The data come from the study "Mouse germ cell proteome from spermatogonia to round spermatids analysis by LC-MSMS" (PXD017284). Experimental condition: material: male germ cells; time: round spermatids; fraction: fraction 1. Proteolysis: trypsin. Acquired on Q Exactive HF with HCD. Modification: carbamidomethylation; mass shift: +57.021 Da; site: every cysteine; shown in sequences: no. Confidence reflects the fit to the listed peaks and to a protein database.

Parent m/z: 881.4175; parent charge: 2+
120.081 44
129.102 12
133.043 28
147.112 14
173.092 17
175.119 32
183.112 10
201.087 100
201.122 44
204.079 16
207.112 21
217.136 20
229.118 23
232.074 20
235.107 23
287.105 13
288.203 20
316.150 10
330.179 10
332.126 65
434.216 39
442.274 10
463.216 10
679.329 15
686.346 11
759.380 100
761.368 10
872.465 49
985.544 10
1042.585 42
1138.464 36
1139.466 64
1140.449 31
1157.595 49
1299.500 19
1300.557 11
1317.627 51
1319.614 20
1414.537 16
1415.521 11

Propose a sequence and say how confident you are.
AEMICN(+0.98)GILPIDQMR
Chance of being right: 0.99
Alternative assignments: n/a

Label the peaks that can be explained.
imm. C(cam) (133.043) | a2 (173.092) | y1 (175.119) | b2 (201.087) | internal ID-CO (201.122) | internal ID (229.118) | b3 (332.126) | y3 (434.216) | y6 (759.380) | y7 (872.465) | y8 (985.544) | y10 (1157.595) | y11 (1317.627)

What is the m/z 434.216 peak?
The peak at m/z 434.216 is assigned to y3, which represents the last 3 residues (QMR), charge 1+.

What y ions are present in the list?
y1, y3, y6, y7, y8, y10 and y11.

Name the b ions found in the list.
b2 and b3.

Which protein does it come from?
Large subunit GTPase 1 homolog (Lsg1, Q3UM18), residues 437 to 451.